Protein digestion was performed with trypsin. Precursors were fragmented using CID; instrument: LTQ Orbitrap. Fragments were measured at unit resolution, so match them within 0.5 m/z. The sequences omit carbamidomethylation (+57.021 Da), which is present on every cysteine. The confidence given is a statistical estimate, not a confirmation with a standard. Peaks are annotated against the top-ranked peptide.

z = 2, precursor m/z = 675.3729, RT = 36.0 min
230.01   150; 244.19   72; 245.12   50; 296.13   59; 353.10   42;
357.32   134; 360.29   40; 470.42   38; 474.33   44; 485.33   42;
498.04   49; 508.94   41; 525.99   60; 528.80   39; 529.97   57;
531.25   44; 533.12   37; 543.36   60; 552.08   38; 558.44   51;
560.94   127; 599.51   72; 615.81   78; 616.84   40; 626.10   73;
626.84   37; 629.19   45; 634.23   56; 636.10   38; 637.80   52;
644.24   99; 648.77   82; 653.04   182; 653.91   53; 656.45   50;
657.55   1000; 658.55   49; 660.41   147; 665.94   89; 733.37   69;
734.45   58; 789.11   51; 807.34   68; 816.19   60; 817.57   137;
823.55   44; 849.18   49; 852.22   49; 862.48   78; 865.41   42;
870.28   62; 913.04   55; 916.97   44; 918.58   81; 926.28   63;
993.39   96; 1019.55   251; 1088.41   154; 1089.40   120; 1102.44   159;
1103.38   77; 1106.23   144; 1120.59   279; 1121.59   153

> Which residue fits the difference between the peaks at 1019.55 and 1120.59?
The residue mass of threonine (T) is 101.05, which matches the gap of 101.04.

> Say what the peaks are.
mz,ion
1120.59,y10
1019.55,y9
1088.41,b10-H2O
1121.59,y10 13C
230.01,b2
817.57,y7
357.32,y3
560.94,y10(2+)
1089.40,b10-H2O 13C
993.39,b9
918.58,y8
862.48,b8-H2O
244.19,y2
599.51,y5
733.37,b7-H2O
470.42,y4
533.12,b5

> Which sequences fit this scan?
* TQTTTFAELLPK (prob. 99%)

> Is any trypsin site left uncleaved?
No missed sites.

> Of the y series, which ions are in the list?
y2, y3, y4, y5, y7, y8, y9 and y10.

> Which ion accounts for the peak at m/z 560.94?
m/z 560.94 is y10(2+): the last 10 residues (TTTFAELLPK), charge 2+.